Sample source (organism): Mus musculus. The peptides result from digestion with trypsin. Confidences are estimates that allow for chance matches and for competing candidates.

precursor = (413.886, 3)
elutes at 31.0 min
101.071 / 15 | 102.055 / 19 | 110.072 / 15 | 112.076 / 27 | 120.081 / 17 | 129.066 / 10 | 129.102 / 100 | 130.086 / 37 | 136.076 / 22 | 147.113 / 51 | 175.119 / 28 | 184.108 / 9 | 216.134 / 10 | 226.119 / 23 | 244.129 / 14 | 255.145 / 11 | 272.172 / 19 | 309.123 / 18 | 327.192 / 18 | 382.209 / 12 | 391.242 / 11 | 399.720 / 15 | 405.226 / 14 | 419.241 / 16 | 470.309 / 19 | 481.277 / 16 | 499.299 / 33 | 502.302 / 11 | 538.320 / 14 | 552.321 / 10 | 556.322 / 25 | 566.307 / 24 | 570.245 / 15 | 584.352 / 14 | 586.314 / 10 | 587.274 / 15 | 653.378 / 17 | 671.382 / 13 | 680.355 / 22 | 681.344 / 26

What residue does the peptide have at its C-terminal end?
Arginine, i.e. R.

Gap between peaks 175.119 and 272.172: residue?
Delta = 97.053; match: proline (P) (residue mass 97.053).

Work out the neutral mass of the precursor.
It comes to 1238.636 Da, via (m/z − 1.00728) × 3.

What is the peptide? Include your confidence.
KSQENPGNLPR
Probability: 0.99

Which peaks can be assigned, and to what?
499.299 → y4
175.119 → y1
556.322 → y5
272.172 → y2
102.055 → imm(E)
327.192 → y6++
653.378 → y6
570.245 → b5-NH3
101.071 → imm(Q)
587.274 → b5
382.209 → int. PGNL
255.145 → y2-NH3
216.134 → b2

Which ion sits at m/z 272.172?
m/z: 272.172 | Ion: y2 | Description: the last 2 residues (PR), charge 1+

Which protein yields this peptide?
Protein FAM234A (Fam234a, Q8C0Z1), residues 20 to 30.